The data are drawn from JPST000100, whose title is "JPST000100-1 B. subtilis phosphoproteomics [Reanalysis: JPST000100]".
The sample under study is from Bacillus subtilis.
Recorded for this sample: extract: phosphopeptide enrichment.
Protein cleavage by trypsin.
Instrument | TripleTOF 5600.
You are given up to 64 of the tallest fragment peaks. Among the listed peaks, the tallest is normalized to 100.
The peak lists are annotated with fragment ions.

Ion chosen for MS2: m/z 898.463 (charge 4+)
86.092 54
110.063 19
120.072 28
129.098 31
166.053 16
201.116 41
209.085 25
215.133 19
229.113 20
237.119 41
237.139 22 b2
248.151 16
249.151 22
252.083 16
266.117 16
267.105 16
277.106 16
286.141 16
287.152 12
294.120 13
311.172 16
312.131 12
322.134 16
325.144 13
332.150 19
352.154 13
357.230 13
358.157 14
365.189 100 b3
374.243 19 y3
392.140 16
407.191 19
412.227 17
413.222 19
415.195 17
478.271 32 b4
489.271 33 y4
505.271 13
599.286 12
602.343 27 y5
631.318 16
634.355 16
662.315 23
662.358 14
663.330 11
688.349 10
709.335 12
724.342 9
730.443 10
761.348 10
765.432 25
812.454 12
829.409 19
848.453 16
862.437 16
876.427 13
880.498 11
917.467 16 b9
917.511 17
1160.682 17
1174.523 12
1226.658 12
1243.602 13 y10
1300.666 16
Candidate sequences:
* VHQLPEGGVLEIDYLRDNVSISDFEYLDLNK, probability 0.90
Modifications: none | Calculated monoisotopic mass: 3589.7940 Da | Share of listed intensity explained: 21% | Cleavages seen: 8 of 30 | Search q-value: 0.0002 | From protein: Antilisterial bacteriocin subtilosin biosynthesis protein AlbA (albA, P71011) | Residues: 16-46 | Taxon: Bacillus subtilis